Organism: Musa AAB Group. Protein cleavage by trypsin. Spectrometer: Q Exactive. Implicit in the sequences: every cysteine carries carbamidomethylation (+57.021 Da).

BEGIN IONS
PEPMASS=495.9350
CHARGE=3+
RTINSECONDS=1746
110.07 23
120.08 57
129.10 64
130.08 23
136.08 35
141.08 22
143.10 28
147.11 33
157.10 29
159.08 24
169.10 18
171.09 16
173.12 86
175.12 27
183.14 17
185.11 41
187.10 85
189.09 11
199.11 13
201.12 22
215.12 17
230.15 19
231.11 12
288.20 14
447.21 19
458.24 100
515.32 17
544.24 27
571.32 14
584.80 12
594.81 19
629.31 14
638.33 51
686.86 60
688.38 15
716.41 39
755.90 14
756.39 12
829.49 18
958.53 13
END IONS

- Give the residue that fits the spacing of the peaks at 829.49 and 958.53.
  The gap amounts to 129.04; the matching residue is glutamate (E) at residue mass 129.04.

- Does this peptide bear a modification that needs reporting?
  No, none to report.

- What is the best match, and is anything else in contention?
  IPSTEEIADRINK (confidence 0.99)

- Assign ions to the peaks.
  y12^3 458.24, y12^2 686.86, y11^2 638.33, y6 716.41, y1 147.11, y10^2 594.81, y7 829.49, y8 958.53